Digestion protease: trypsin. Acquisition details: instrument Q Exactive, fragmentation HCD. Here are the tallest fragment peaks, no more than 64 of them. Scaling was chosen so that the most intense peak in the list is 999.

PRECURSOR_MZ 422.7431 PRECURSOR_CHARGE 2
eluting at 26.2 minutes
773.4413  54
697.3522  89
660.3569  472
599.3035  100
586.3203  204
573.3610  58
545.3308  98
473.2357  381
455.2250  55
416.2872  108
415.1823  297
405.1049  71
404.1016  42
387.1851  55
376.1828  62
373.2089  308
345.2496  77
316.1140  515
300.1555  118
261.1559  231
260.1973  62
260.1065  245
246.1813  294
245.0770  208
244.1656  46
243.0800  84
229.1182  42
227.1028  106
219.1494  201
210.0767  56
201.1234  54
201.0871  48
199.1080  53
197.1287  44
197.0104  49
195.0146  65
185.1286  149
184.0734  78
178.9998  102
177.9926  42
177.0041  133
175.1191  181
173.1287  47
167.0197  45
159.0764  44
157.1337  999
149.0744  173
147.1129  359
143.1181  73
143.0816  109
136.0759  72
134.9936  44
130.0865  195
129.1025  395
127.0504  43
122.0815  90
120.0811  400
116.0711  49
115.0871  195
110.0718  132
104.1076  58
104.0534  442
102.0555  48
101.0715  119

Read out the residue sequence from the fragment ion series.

For precursor m/z 422.7431 and charge 2+: neutral mass 843.472 Da.

The y ions, taken from the C-terminus, build up from water plus a proton (19.018):
y1 147.1129: +128.0951 = K
y2 246.1813: +99.0684 = V
y3 345.2496: +99.0683 = V
y4 416.2872: +71.0376 = A
y5 545.3308: +129.0436 = E
y6 660.3569: +115.0261 = D
y7 773.4413: +113.0844 = L/I
Subtracting the last y ion from MH+: 71.04 = A

We read the b series from the N-terminus, starting from a proton (1.007):
b2 185.1286: +184.1213 = possibly A + L/I
b3 300.1555: +115.0269 = D
b ion 599.3035: +299.1480 = possibly L/I + W
Gap from the last b ion to MH+ - H2O: 227.16 = possibly K + V

It matches ALDEAVVK, which is 843.470 Da by calculation. The ladders do not distinguish L from I.

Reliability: 0.99
Fragment assignments: y1+ 147.1129, y2+ 246.1813, y3+ 345.2496, y4+ 416.2872, y5+ 545.3308, y6+ 660.3569, y7+ 773.4413, b2+ 185.1286, b3+ 300.1555, b6+ 599.3035, y1-H2O+ 129.1025, y1-NH3+ 130.0865, a2+ 157.1337, int(DEA) 316.1140, int(DEAV) 415.1823, Imm-E 102.0555
Another precursor seems to contribute: MQLPDGGK (2+), giving b2+ 260.1065, y3+ 261.1559, y4+ 376.1828, y5+ 473.2357, y6+ 586.3203